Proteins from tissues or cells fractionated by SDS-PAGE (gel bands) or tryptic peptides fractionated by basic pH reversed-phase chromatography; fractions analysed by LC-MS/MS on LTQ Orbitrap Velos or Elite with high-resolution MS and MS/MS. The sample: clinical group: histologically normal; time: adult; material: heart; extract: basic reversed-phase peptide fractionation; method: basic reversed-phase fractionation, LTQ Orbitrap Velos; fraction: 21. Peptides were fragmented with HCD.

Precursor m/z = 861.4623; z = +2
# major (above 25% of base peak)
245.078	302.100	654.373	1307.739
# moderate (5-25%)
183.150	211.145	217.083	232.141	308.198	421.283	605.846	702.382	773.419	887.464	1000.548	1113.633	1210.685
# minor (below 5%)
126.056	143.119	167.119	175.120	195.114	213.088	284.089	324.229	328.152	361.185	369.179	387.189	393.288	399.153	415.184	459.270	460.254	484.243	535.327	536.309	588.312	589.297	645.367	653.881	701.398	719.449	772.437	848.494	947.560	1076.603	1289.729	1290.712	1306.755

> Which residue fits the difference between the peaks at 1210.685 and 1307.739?
The peaks are 97.054 apart, matching proline (P) with residue mass 97.053.

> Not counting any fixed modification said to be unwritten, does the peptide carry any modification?
Yes, as follows: deamidation on Q14.

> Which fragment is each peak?
* 175.120 = y1
* 232.141 = y2
* 361.185 = y3
* 460.254 = y4
* 589.297 = y5
* 702.382 = y6
* 773.419 = y7
* 887.464 = y8
* 1000.548 = y9
* 1113.633 = y10
* 1210.685 = y11
* 605.846 = y11²⁺
* 1307.739 = y12
* 654.373 = y12²⁺
* 245.078 = b2
* 302.100 = b3
* 415.184 = b4
* 1289.729 = y12-H2O
* 1290.712 = y12-NH3
* 645.367 = y12-H2O²⁺
* 284.089 = b3-H2O
* 217.083 = a2
* 387.189 = a4
* 167.119 = int PP-CO
* 183.150 = int LP-CO
* 195.114 = int PP
* 211.145 = int LP
* 308.198 = int LPP
* 324.229 = int PIL
* 421.283 = int LPPI
* 535.327 = int PPILN

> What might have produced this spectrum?
DEGLPPILNALEVQ(deam)GR (98%)

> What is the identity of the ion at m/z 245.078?
m/z 245.078: b2, the first 2 residues (DE), charge 1+.

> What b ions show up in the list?
b2, b3 and b4.

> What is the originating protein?
ATP synthase F(1) complex subunit beta, mitochondrial (ATP5F1B, P06576), residues 76 to 91.